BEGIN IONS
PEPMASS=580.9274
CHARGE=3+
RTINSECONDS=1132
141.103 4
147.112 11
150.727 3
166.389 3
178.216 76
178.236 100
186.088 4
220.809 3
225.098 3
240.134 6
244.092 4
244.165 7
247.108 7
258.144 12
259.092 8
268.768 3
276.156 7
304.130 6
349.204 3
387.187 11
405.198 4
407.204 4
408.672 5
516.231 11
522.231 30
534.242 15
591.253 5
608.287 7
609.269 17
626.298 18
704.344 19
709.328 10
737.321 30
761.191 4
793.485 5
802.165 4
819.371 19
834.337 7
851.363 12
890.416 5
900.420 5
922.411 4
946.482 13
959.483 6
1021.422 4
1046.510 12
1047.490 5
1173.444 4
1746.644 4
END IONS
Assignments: 147.112 y1; 244.092 ADG internal; 258.144 y2-H2O; 276.156 y2; 387.187 y3-H2O; 405.198 y3; 407.204 b3; 516.231 y4-H2O; 522.231 b4; 534.242 y4; 591.253 b5-H2O; 609.269 b5; 704.344 y6; 709.328 a6; 737.321 b6; 819.371 y7; 834.337 b7-NH3; 851.363 b7; 890.416 y8; 922.411 b8
Proposed peptides: {"RYSDSQNADGIEEEK": "99%"}
PTMs: none | Theoretical neutral mass: 1739.7598 Da | Precursor mass error: +0.3 ppm | Measured neutral mass: 1739.760 Da | Stretches of unproven order: R1-S3, G10-I11

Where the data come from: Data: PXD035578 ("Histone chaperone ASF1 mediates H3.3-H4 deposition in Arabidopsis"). Species: Arabidopsis thaliana. Recorded for this sample: strain: Col-0; method: IP-MS, 140 min gradient, Orbitrap. The proteins underwent trypsin digestion. Ions fragmented via HCD.